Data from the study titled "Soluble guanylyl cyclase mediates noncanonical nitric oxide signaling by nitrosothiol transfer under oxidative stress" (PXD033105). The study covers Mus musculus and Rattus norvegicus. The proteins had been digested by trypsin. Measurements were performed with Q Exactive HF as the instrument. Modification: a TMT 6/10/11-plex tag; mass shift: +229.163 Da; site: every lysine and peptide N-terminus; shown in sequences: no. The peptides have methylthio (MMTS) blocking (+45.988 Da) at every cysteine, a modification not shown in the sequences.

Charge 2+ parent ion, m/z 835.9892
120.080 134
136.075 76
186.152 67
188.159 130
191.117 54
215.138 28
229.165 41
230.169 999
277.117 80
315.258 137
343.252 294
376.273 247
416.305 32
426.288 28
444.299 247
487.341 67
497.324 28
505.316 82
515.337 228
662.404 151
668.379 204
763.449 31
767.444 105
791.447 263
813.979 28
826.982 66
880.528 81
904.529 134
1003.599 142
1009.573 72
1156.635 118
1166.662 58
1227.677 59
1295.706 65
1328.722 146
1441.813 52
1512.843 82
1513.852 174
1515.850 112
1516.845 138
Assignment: LTAFELVYEK, probability 0.99
Modifications: only the fixed ones; Formula: C74[13C]8H129N13[15N]2O21; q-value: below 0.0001; Precursor neutral mass: 1669.964 Da; Order not shown by the fragments: none
Fragment assignments: 376.273 y1; 505.316 y2; 668.379 y3; 767.444 y4; 880.528 y5; 1009.573 y6; 1156.635 y7; 1227.677 y8; 1328.722 y9; 343.252 b1; 444.299 b2; 515.337 b3; 662.404 b4; 791.447 b5; 904.529 b6; 1003.599 b7; 1166.662 b8; 1295.706 b9; 426.288 b2-H2O; 497.324 b3-H2O; 315.258 a1; 416.305 a2; 487.341 a3; 763.449 a5; 826.982 parent-H2O(2+); 277.117 int. FE; 120.080 F immonium; 136.075 Y immonium; 230.169 whole tag